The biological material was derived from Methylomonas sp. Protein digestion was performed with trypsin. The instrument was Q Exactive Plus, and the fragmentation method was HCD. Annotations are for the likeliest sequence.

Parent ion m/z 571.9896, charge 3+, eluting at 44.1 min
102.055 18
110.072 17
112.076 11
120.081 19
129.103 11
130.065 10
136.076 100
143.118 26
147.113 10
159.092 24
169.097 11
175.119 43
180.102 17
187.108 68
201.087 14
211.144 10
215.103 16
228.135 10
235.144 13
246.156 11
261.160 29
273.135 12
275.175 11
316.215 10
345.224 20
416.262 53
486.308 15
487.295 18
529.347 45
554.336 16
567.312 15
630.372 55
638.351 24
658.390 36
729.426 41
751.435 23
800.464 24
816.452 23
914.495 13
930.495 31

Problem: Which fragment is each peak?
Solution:
ion	m/z
imm(E)	102.055
imm(Y)	136.076
b2	169.097
y1	175.119
internal AE	201.087
internal PL	211.144
y2	246.156
y3	345.224
y4	416.262
y5	529.347
internal PLLAGD	567.312
b7	638.351
y6	658.390
y7	729.426
b8	751.435
y8	800.464
b9	914.495

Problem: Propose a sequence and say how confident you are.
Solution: APLLAGDIYAAELAVAR
Confidence: 99%
Runners-up: none close

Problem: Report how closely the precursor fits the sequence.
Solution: Expected m/z 571.9893; deviation +0.5 ppm.

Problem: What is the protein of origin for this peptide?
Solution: Beta-ketoacyl synthase (A1356_02520, A0AA91DAJ8, Methylomonas koyamae), residues 1492 to 1508; it is shared, with other genes numbering 1.